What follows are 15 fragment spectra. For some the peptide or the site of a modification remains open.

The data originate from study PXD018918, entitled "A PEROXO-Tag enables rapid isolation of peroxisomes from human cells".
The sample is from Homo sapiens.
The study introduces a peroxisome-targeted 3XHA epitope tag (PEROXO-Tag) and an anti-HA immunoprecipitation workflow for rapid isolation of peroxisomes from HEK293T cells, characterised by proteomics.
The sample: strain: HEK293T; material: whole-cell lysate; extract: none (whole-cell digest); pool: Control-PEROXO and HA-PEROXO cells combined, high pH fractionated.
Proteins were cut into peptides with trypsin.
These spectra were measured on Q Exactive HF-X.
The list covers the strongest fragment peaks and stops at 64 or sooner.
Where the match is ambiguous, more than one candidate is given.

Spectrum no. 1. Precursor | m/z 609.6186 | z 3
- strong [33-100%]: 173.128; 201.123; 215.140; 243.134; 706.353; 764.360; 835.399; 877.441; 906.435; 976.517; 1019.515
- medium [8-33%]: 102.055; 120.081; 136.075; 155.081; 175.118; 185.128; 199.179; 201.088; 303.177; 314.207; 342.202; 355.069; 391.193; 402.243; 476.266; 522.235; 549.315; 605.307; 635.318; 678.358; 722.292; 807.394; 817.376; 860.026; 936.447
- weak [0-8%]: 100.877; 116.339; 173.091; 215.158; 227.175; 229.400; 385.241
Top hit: LLTSQC[Methylthio]GAAEEEFVQR
Confidence in the match: 0.90
Could also be: -
Molecular formula: C76H123N21O27S2; Matched intensity: 13%; Precursor neutral mass: 1825.834 Da
Marked peaks: 175.118 -> y1 +R, 303.177 -> y2 +Q, 402.243 -> y3 +V, 549.315 -> y4 +F, 678.358 -> y5 +E, 807.394 -> y6 +E, 936.447 -> y7 +E, 227.175 -> b2 +LL, 199.179 -> a2, 102.055 -> imm(E), 120.081 -> imm(F)

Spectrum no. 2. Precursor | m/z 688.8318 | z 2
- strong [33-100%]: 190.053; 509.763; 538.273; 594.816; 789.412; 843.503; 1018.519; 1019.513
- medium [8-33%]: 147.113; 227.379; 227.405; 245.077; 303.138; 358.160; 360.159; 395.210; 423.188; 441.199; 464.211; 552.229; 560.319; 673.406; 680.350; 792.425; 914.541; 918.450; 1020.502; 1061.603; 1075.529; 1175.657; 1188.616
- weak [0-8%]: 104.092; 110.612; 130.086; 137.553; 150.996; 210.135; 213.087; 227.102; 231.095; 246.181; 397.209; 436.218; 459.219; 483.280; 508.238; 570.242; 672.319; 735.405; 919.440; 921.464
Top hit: EDITEPAIC[Methylthio]ALR
Confidence in the match: 0.90
Could also be: -
Molecular formula: C57H97N15O20S2; Matched intensity: 21%; Precursor neutral mass: 1375.649 Da
Marked peaks: 508.238 -> y4, 789.412 -> y7 +PAI, 395.210 -> y7^2, 918.450 -> y8 +E, 245.077 -> b2 +ED, 358.160 -> b3 +I, 441.199 -> b4-H2O, 570.242 -> b5-H2O

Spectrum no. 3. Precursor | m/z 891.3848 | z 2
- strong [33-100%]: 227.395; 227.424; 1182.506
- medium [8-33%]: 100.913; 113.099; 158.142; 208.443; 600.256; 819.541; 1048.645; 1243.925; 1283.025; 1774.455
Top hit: ANEDAVPLC[Methylthio]MSADFPR
Confidence in the match: 0.60
Could also be: -
Precursor neutral mass: 1780.755 Da
Marked peaks: 1182.506 -> y10, 600.256 -> b6

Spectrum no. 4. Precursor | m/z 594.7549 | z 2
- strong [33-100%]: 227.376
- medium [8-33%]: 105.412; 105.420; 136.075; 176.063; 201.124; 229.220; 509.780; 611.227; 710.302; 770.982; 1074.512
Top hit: ISDYVGTC[Methylthio]ER
Confidence in the match: 0.90
Could also be: -
Molecular formula: C48H77N13O18S2; Matched intensity: 29%; Precursor neutral mass: 1187.495 Da
Marked peaks: 611.227 -> y5, 710.302 -> y6 +V, 201.124 -> b2 +IS, 136.075 -> imm(Y)

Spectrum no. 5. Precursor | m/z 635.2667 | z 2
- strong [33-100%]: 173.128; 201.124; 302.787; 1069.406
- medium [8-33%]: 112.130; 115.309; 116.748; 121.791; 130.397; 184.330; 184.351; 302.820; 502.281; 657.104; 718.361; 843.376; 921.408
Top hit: SLC[Methylthio]SDDTPMVR
Confidence in the match: 0.90
Could also be: -
Molecular formula: C49H84N14O19S3; Matched intensity: 48%; Precursor neutral mass: 1268.519 Da
Marked peaks: 502.281 -> y4, 718.361 -> y6 +DT, 1069.406 -> y9 +C[Methylthio]SD, 201.124 -> b2 +SL, 173.128 -> a2

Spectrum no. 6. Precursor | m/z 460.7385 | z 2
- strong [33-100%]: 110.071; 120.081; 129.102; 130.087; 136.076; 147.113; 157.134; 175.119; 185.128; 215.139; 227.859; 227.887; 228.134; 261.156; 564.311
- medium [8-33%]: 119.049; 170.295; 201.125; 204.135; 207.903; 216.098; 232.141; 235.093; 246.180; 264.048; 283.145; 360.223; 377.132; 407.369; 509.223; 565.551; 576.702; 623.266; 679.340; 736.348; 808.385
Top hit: LALNC[Methylthio]VGGK
Confidence in the match: 0.99
Could also be: -
Molecular formula: C38H69N11O11S2; Matched intensity: 38%; Precursor neutral mass: 919.462 Da
Marked peaks: 147.113 -> y1 +K, 204.135 -> y2 +G, 261.156 -> y3 +G, 360.223 -> y4 +V, 509.223 -> y5 +C[Methylthio], 623.266 -> y6 +N, 736.348 -> y7 +L, 185.128 -> b2 +LA, 129.102 -> y1-H2O, 130.087 -> y1-NH3, 157.134 -> a2, 377.132 -> int. LNC[Methylthio]

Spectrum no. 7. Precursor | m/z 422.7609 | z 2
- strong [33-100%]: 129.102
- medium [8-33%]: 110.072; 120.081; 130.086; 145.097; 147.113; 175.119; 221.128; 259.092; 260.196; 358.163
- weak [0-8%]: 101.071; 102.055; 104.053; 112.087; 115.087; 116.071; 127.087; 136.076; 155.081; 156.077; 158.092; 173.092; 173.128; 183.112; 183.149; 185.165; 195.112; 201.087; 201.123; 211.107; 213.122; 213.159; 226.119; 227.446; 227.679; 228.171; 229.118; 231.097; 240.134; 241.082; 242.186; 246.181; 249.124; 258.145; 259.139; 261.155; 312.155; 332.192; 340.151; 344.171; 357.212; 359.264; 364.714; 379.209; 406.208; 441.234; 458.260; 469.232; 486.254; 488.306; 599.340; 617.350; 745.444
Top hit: VKEEVLK
Confidence in the match: 0.90
Could also be: -
Molecular formula: C38H69N9O12; Matched intensity: 45%; Precursor neutral mass: 843.507 Da
Marked peaks: 147.113 -> y1 +K, 260.196 -> y2 +L, 359.264 -> y3 +V, 488.306 -> y4 +E, 617.350 -> y5 +E, 745.444 -> y6 +K, 228.171 -> b2 +VK, 357.212 -> b3 +E, 486.254 -> b4 +E, 129.102 -> y1-H2O, 130.086 -> y1-NH3, 242.186 -> y2-H2O, 599.340 -> y5-H2O, 364.714 -> y6-NH3^2, 469.232 -> b4-NH3, 458.260 -> a4, 102.055 -> imm(E)

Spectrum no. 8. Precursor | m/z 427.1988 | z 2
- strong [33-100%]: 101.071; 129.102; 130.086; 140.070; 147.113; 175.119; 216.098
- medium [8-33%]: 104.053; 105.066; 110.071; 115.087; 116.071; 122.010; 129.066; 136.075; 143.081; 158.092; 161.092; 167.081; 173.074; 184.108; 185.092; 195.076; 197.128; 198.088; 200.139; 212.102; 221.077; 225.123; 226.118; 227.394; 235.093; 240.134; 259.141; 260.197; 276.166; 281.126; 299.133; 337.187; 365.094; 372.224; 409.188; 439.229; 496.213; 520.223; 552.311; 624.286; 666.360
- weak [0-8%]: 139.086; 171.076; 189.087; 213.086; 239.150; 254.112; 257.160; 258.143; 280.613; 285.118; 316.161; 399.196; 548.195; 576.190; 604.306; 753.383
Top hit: QTSQC[Methylthio]LK
Confidence in the match: 0.95
Could also be: -
Molecular formula: C33H60N10O12S2; Matched intensity: 35%; Precursor neutral mass: 852.383 Da
Marked peaks: 147.113 -> y1 +K, 260.197 -> y2 +L, 409.188 -> y3 +C[Methylthio], 624.286 -> y5 +SQ, 129.102 -> y1-H2O, 130.086 -> y1-NH3, 520.223 -> y4-NH3, 212.102 -> b2-H2O, 213.086 -> b2-NH3, 299.133 -> b3-H2O, 576.190 -> b5-H2O, 101.071 -> a1, 365.094 -> int. SQC[Methylthio]

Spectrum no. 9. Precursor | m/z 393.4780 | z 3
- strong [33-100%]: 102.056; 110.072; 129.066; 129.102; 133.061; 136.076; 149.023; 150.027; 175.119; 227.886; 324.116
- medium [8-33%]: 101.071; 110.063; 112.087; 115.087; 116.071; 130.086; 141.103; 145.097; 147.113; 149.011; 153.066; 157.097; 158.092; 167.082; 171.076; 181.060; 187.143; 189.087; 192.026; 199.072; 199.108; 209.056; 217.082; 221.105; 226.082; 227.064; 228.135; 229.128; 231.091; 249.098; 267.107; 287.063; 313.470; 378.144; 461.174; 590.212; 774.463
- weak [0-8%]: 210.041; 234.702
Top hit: TDQDEEHC[Methylthio]R
Confidence in the match: 0.99
Could also be: -
Molecular formula: C43H67N15O20S2; Matched intensity: 36%; Precursor neutral mass: 1177.412 Da
Marked peaks: 175.119 -> y1 +R, 324.116 -> y2 +C[Methylthio], 461.174 -> y3 +H, 231.091 -> y3^2, 590.212 -> y4 +E, 217.082 -> b2 +TD, 158.092 -> y1-NH3, 199.072 -> b2-H2O, 189.087 -> a2, 101.071 -> imm(Q), 102.056 -> imm(E), 110.072 -> imm(H), 112.087 -> imm(R-NH3)

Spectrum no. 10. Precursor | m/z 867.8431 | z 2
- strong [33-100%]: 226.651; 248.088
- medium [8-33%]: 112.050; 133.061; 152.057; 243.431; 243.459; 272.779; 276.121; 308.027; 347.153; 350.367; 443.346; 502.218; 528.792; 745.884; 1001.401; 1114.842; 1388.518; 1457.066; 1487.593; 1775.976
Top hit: LEEEEQNEEEEVDN
Confidence in the match: 0.90
Could also be: -
Molecular formula: C68H103N17O36; Matched intensity: 30%; Precursor neutral mass: 1733.672 Da
Marked peaks: 133.061 -> y1 +N, 248.088 -> y2 +D, 347.153 -> y3 +V, 1001.401 -> b8, 1388.518 -> b11 +EEE, 1487.593 -> b12 +V

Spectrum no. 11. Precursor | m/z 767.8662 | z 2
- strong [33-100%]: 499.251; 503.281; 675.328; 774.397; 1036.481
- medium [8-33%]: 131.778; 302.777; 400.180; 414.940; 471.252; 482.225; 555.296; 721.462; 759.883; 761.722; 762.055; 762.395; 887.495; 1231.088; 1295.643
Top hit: GDINVC[Methylthio]IVGDPSTAK
Confidence in the match: 0.90
Could also be: -
Molecular formula: C63H107N17O23S2; Matched intensity: 64%; Precursor neutral mass: 1533.718 Da
Marked peaks: 503.281 -> y5, 675.328 -> y7 +GD, 774.397 -> y8 +V, 887.495 -> y9 +I, 1036.481 -> y10 +C[Methylthio], 400.180 -> b4, 499.251 -> b5 +V, 482.225 -> b5-NH3, 471.252 -> a5

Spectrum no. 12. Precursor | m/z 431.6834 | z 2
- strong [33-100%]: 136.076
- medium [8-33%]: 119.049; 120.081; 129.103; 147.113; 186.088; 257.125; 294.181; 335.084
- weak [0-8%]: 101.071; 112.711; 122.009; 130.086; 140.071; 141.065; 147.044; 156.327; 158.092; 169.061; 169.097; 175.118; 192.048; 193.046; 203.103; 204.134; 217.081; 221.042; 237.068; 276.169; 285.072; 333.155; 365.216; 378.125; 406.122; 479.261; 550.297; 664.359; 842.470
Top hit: YC[Methylthio]ANAFK
Confidence in the match: 0.99
Could also be: -
Molecular formula: C38H55N9O10S2; Matched intensity: 77%; Precursor neutral mass: 861.352 Da
Marked peaks: 147.113 -> y1 +K, 294.181 -> y2 +F, 365.216 -> y3 +A, 479.261 -> y4 +N, 550.297 -> y5 +A, 129.103 -> y1-H2O, 130.086 -> y1-NH3, 276.169 -> y2-H2O, 285.072 -> a2, 158.092 -> int. AN-CO, 186.088 -> int. AN, 193.046 -> int. C[Methylthio]A-CO, 221.042 -> int. C[Methylthio]A, 257.125 -> int. ANA, 333.155 -> int. NAF, 335.084 -> int. C[Methylthio]AN, 406.122 -> int. C[Methylthio]ANA, 120.081 -> imm(F), 136.076 -> imm(Y)

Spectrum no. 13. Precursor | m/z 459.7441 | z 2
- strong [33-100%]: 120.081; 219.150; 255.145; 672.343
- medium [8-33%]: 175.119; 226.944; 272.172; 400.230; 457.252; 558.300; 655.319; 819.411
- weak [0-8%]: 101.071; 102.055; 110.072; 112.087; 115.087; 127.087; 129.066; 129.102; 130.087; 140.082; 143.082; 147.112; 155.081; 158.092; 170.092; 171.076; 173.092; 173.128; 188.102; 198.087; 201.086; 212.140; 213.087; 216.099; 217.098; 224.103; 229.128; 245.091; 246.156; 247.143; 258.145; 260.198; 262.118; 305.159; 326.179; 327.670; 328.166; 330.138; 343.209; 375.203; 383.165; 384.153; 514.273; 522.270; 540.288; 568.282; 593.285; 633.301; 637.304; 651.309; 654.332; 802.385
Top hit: VFNTGGAPR
Confidence in the match: 0.99
Could also be: -
Molecular formula: C40H63N13O12; Matched intensity: 75%; Precursor neutral mass: 917.474 Da
Marked peaks: 175.119 -> y1 +R, 272.172 -> y2 +P, 343.209 -> y3 +A, 400.230 -> y4 +G, 457.252 -> y5 +G, 229.128 -> y5^2, 558.300 -> y6 +T, 672.343 -> y7 +N, 819.411 -> y8 +F, 247.143 -> b2 +VF, 158.092 -> y1-NH3, 255.145 -> y2-NH3, 326.179 -> y3-NH3, 540.288 -> y6-H2O, 654.332 -> y7-H2O, 655.319 -> y7-NH3, 327.670 -> y7-H2O^2, 802.385 -> y8-NH3, 219.150 -> a2, 101.071 -> int. GA-CO, 129.066 -> int. GA, 188.102 -> int. NT-CO, 198.087 -> int. NT-H2O, 216.099 -> int. NT, 262.118 -> int. FN, 330.138 -> int. NTGG, 112.087 -> imm(R-NH3), 120.081 -> imm(F)

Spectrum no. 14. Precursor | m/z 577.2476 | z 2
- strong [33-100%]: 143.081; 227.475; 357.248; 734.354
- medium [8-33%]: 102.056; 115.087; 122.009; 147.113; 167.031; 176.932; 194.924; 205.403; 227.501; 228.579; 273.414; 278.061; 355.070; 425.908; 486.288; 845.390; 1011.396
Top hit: AAC[Methylthio]QC[Methylthio]VEPIK
Confidence in the match: 0.99
Could also be: -
Molecular formula: C46H80N12O14S4; Matched intensity: 49%; Precursor neutral mass: 1152.481 Da
Marked peaks: 147.113 -> y1 +K, 357.248 -> y3 +PI, 486.288 -> y4 +E, 734.354 -> y6 +C[Methylthio]V, 1011.396 -> y8 +C[Methylthio]Q, 143.081 -> b2 +AA, 845.390 -> y7-NH3, 115.087 -> a2, 278.061 -> int. C[Methylthio]Q, 102.056 -> imm(E)

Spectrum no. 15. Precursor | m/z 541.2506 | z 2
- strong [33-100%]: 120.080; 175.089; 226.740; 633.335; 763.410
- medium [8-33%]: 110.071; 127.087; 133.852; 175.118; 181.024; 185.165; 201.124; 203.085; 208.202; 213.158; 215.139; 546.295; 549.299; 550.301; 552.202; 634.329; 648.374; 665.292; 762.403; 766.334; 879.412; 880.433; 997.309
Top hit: AMLTLNNC[Methylthio]R
Confidence in the match: 0.99
Could also be: -
Molecular formula: C42H76N14O13S3; Matched intensity: 24%; Precursor neutral mass: 1080.487 Da
Marked peaks: 175.118 -> y1 +R, 552.202 -> y4 +NNC[Methylthio], 665.292 -> y5 +L, 766.334 -> y6 +T, 879.412 -> y7 +L, 203.085 -> b2 +AM, 175.089 -> a2